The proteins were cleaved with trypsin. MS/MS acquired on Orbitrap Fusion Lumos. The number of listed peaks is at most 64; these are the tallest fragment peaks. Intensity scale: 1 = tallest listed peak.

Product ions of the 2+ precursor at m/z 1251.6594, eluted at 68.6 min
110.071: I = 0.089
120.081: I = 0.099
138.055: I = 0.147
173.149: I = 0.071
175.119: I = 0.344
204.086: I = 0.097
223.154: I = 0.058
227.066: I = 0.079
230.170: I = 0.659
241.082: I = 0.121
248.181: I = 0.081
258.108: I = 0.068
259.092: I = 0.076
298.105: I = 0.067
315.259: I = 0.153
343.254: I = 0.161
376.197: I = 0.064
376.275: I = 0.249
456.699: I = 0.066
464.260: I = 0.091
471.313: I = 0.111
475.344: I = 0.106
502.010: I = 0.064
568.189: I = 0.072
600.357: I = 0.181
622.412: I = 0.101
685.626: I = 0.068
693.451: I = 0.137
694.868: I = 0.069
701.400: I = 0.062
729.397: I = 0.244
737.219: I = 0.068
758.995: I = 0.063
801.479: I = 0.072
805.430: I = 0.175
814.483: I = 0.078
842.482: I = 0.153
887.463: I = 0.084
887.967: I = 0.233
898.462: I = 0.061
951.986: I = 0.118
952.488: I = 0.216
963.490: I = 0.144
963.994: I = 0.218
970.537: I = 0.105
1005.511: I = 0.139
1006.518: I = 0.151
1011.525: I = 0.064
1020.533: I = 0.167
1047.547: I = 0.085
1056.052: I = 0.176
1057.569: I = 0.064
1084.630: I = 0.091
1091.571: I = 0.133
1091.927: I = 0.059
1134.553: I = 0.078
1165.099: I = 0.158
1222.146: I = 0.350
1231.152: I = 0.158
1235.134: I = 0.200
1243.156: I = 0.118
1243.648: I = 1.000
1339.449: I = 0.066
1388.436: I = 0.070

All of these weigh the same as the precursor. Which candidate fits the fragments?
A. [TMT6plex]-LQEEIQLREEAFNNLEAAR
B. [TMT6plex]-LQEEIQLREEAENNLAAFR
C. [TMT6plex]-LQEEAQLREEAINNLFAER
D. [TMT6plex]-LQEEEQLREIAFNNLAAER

Option: B; peptide: [TMT6plex]-LQEEIQLREEAENNLAAFR. Matched b and y fragment ions: 11 for A, 14 for B, 8 for C and 8 for D.

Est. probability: 99%
Peak labels: immonium F = 120.08, y1 = 175.12, cleaved tag = 230.17, a1 = 315.26, b1 = 343.25, y3-17 = 376.20, y4 = 464.26, b2 = 471.31, b3 = 600.36, a4 = 701.40, b4 = 729.40, y7 = 805.43, a5 = 814.48, b5 = 842.48, y15^2 = 887.46, y16^2 = 951.99, y16^2+i = 952.49, b14^2 = 963.49, b14^2+i = 963.99, b6 = 970.54, y9 = 1005.51, y9+i = 1006.52, b15-17^2 = 1011.53, y10 = 1134.55, precursor-17^2 = 1243.16